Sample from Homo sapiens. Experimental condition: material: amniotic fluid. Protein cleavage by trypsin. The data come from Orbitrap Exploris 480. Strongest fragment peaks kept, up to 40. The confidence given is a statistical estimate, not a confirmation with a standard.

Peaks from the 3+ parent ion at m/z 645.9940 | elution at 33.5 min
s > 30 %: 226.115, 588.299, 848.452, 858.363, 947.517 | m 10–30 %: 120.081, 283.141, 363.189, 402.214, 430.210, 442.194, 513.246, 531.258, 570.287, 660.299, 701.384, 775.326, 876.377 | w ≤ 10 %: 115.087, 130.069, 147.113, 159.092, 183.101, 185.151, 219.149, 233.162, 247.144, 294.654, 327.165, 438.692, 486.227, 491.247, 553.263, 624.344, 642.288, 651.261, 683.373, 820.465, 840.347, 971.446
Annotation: y(1) 147.113 | y(3) 363.189 | y(4) 491.247 | y(5) 588.299 | y(5)²⁺ 294.654 | y(6) 701.384 | y(7) 848.452 | y(8) 947.517 | b(3) 283.141 | b(4) 430.210 | b(5) 531.258 | b(6) 660.299 | b(7) 775.326 | b(8) 876.377 | y(5)-H2O 570.287 | y(6)-H2O 683.373 | b(5)-H2O 513.246 | b(6)-H2O 642.288 | b(8)-H2O 858.363 | b(9)-H2O 971.446 | a(4) 402.214 | internal VF-CO 219.149 | internal VF 247.144 | internal PQT 327.165 | internal PQTD 442.194 | Imm-F 120.081
Proposed sequence: (+26.02)-AQGFTEDTIVFLPQTDK (prob. 0.90)
Modifications: an acetaldehyde adduct on the N-terminus | Monoisotopic mass: 1934.9626 Da | Precursor error: -1.2 ppm | Matched intensity: 84% | Cleavages seen: 13 of 16 | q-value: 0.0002 | Taxon: Homo sapiens | Measured neutral mass: 1934.960 Da